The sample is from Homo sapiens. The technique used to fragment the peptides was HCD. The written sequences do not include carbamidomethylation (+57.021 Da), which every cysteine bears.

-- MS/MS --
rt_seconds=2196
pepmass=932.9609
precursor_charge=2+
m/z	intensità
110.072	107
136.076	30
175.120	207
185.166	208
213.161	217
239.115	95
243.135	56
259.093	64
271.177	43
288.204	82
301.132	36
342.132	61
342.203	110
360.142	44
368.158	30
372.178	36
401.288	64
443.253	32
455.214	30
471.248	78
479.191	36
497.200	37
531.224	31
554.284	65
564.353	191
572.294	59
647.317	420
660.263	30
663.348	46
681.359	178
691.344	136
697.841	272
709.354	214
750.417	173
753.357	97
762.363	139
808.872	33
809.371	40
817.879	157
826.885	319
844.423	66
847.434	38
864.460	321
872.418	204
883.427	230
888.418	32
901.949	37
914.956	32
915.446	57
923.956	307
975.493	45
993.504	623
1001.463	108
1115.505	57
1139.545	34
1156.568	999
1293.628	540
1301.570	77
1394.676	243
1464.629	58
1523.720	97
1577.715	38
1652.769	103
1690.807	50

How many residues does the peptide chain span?
The peptide has 15 residues.

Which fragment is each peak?
175.12 y1 +R
288.20 y2 +I
401.29 y3 +I
564.35 y4 +Y
750.42 y6 +GE
864.46 y7 +N
993.50 y8 +E
1156.57 y9 +Y
1293.63 y10 +H
647.32 y10(2+)
1394.68 y11 +T
697.84 y11(2+)
1523.72 y12 +E
762.36 y12(2+)
1652.77 y13 +E
826.89 y13(2+)
883.43 y14(2+) +L
213.16 b2 +VL
342.20 b3 +E
471.25 b4 +E
572.29 b5 +T
709.35 b6 +H
872.42 b7 +Y
1001.46 b8 +E
1115.51 b9 +N
1301.57 b11 +GE
1464.63 b12 +Y
1577.72 b13 +I
1690.81 b14 +I
271.18 y2-NH3
847.43 y7-NH3
975.49 y8-H2O
1139.55 y9-NH3
753.36 y12-H2O(2+)
817.88 y13-H2O(2+)
554.28 b5-H2O
691.34 b6-H2O
185.17 a2
443.25 a4
681.36 a6
844.42 a7
923.96 p-H2O(2+)
239.12 int(TH)
243.14 int(LE)
259.09 int(EE)
301.13 int(HY)
342.13 int(EET-H2O)
360.14 int(EET)
368.16 int(ETH)
372.18 int(LEE)
497.20 int(EETH)
531.22 int(ETHY)
110.07 imm. H
136.08 imm. Y

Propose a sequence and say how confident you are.
#1 VLEETHYENGEYIIR: very high

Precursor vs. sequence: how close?
The calculated m/z equals 932.9574; accordingly, the error equals +3.7 ppm.

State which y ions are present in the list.
y1, y2, y3, y4, y6, y7, y8, y9, y10, y11, y12, y13 and y14.

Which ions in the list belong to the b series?
b2, b3, b4, b5, b6, b7, b8, b9, b11, b12, b13 and b14.

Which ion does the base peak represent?
m/z 1156.568 = y9; the last 9 residues (YENGEYIIR), charge 1+.